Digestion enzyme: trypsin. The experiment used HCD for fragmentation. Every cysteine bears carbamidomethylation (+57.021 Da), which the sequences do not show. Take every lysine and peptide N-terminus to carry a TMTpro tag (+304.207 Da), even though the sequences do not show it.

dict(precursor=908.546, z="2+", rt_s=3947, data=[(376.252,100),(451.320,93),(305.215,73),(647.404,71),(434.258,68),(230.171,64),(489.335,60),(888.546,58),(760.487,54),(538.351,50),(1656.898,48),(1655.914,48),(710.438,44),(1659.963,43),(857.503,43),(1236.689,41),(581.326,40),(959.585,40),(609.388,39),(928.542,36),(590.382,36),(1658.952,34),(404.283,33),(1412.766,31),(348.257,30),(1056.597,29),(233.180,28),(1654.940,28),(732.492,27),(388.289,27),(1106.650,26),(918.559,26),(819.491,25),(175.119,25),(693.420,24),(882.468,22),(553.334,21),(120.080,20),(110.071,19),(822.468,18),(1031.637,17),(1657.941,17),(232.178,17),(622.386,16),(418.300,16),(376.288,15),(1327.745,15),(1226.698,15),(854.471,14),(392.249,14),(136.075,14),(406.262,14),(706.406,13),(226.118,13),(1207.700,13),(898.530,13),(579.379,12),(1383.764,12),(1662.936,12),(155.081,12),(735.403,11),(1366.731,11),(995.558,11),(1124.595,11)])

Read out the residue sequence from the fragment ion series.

The uncharged mass of the precursor at m/z 908.546 (2+) is 1815.077 Da.

With water plus a proton (19.018) as the starting point, the y ladder from the C-terminus reads:
y1 451.320: +432.302 = K(+304.21)
y2 538.351: +87.031 = S
y3 609.388: +71.037 = A
y4 710.438: +101.050 = T
y5 857.503: +147.065 = F
y6 928.542: +71.039 = A
y7 1056.597: +128.055 = Q
y9 1226.698: +170.101 = a gap, perhaps A + V, or G + L/I
y10 1327.745: +101.047 = T
MH+ exceeds the last y ion by 488.34, corresponding to a gap, perhaps A + L/I, after taking off the terminal +304.21

b-ion ladder, read starting at the N-terminus, from a single proton (1.007):
b1 376.252: +375.245 = A with the terminal +304.21
b2 489.335: +113.083 = L/I
b3 590.382: +101.047 = T
b4 647.404: +57.022 = G
b5 760.487: +113.083 = L/I
b6 888.546: +128.059 = Q
b7 959.585: +71.039 = A
b8 1106.650: +147.065 = F
b9 1207.700: +101.050 = T
Difference between MH+ less water and the last b ion: 590.37 = a gap of unknown composition

The peptide comes out as AITGIQAFTASK, calculated mass 1815.075 Da. Telling L from I takes more than these masses.

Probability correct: 99%
What each peak is:
m/z 451.320: y1
m/z 538.351: y2
m/z 609.388: y3
m/z 710.438: y4
m/z 857.503: y5
m/z 928.542: y6
m/z 1056.597: y7
m/z 1226.698: y9
m/z 1327.745: y10
m/z 376.252: b1
m/z 489.335: b2
m/z 590.382: b3
m/z 647.404: b4
m/z 760.487: b5
m/z 888.546: b6
m/z 959.585: b7
m/z 1106.650: b8
m/z 1207.700: b9
m/z 348.257: a1
m/z 732.492: a5
m/z 120.080: imm. F
m/z 305.215: intact tag